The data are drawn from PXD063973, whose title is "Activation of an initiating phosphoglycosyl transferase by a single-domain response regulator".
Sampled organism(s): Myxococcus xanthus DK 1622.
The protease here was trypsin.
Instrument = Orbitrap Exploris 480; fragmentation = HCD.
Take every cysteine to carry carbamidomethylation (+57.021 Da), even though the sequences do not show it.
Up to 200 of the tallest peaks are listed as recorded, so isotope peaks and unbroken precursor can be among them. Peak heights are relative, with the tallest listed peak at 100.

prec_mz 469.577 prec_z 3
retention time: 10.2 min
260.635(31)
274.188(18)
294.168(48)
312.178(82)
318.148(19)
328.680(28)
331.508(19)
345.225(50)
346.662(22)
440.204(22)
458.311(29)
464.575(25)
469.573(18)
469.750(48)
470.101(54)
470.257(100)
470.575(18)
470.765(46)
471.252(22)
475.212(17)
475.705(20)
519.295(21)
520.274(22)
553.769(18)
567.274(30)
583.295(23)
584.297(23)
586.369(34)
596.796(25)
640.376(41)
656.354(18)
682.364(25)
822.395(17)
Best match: RHPEDGEQLAVR, confident, 99%
Explained intensity: 29%
Bonds covered: 8 of 11
Precursor neutral mass: 1405.709 Da
Residues the ladder does not order: R1-H2, P3-E4, V11-R12
Explained peaks:
ion	m/z
b4++	260.635
y2+	274.188
b2+	294.168
b5++	318.148
y3+	345.225
b6++	346.662
y4+	458.311
b8++	475.212
b10++	567.274
y5+	586.369
Apparently also in the isolation window: KGYAVHAVGVDHR, 3+, precursor 470.25. Ions: y2+ 312.178, b5+ 519.295, y5+ 583.295, b6+ 656.354, y6+ 682.364